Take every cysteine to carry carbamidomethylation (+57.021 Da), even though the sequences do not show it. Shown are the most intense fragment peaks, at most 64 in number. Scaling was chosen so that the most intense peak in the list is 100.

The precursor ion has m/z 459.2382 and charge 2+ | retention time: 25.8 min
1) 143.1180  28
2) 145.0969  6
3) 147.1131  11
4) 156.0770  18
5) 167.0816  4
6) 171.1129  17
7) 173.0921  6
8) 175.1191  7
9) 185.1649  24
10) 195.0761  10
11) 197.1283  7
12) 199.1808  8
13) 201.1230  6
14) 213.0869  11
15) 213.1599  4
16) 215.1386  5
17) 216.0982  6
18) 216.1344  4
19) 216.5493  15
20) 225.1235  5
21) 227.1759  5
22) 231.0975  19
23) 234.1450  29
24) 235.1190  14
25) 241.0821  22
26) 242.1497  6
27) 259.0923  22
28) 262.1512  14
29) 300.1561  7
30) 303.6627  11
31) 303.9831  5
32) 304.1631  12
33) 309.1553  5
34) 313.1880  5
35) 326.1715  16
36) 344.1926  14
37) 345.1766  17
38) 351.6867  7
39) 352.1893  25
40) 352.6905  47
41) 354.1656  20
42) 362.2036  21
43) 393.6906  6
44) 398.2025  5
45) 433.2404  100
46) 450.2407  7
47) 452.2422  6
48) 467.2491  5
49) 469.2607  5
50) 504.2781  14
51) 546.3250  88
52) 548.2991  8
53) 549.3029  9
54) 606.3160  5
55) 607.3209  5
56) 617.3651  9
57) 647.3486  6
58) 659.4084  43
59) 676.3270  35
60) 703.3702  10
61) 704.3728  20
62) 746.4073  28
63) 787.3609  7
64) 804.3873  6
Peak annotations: 175.1191 = y1, 504.2781 = y4, 676.3270 = y6, 804.3873 = y7, 242.1497 = b2, 787.3609 = y7-NH3, 393.6906 = y7-H2O 2+, 225.1235 = b2-NH3
First choice: IQGDLTDR (60%)
Observed mass: 916.462 Da
Probable second peptide in the scan: AVELAANTK, 2+, precursor 458.76. Ions: 147.1131 = y1, 171.1129 = b2, 300.1561 = b3, 362.2036 = y3, 433.2404 = y4, 617.3651 = y6, 746.4073 = y7

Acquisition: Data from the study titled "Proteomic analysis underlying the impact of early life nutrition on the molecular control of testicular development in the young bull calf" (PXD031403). The sample was prepared from Bos taurus. The sample: material: testes parenchyma. Proteins were proteolysed with trypsin. Tandem mass spectra were obtained on Q Exactive by means of HCD fragmentation.